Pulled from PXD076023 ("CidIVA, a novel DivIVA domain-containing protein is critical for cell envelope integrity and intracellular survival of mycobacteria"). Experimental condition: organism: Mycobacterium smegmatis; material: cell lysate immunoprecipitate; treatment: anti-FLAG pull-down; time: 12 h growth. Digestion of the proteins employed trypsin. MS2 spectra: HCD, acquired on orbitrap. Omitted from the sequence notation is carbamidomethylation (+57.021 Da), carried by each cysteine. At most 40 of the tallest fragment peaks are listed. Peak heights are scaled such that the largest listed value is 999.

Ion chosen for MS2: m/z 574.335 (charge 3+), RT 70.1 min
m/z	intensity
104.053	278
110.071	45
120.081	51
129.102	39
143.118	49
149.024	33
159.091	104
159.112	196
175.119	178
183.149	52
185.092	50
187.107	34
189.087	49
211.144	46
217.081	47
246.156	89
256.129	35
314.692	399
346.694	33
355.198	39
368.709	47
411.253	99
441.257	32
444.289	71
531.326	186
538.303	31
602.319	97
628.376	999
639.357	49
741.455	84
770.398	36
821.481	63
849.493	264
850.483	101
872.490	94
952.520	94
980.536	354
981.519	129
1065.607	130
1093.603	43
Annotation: 175.12 = y1+ +R; 444.29 = y4+ +VAV; 531.33 = y5+ +S; 628.38 = y6+ +P; 314.69 = y6++; 741.46 = y7+ +L; 441.26 = b4+; 538.30 = b5+ +P; 639.36 = b6+ +T; 368.71 = b7++ +P; 849.49 = b8+ +L; 980.54 = b9+ +M; 1065.61 = y10-NH3+; 143.12 = a2+; 159.11 = int(SV-CO); 183.15 = int(PL-CO); 185.09 = int(PS); 187.11 = int(SV); 211.14 = int(PL); 355.20 = int(PSVA); 104.05 = Imm-M
Leading candidate: AVNRPTPLMLPSVAVR, probability 99%
Monoisotopic mass: 1719.9818 Da
Cleavages seen: 10 of 15
Measured neutral mass: 1719.983 Da
Stretches of unproven order: A1-R4, V13-V15